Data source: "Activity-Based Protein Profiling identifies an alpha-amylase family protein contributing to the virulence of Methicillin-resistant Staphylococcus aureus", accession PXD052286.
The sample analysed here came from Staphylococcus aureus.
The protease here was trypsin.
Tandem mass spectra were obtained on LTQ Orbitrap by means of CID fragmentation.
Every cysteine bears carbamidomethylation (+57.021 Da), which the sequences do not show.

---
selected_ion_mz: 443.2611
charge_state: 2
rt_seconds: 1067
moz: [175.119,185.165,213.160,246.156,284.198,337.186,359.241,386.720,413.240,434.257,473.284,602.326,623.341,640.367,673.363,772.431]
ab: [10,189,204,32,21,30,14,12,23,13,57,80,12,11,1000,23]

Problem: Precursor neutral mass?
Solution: The calculation (m/z − 1.00728) × 2 returns 884.508 Da.

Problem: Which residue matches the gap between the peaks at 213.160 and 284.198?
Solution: With a residue mass of 71.037, alanine (A) matches the gap of 71.038.

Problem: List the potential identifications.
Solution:
- LVAENIAR | 99%

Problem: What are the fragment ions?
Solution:
175.119 y1
185.165 a2
213.160 b2
246.156 y2
284.198 b3
337.186 y6++
359.241 y3
386.720 y7++
413.240 b4
434.257 p-H2O++
473.284 y4
602.326 y5
623.341 b6-NH3
640.367 b6
673.363 y6
772.431 y7

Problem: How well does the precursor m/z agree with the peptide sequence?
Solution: From the calculated m/z, 443.2613, an error of -0.4 ppm follows.

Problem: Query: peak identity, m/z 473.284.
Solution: The annotation at m/z 473.284 is y4, which stands for the last 4 residues (NIAR), charge 1+.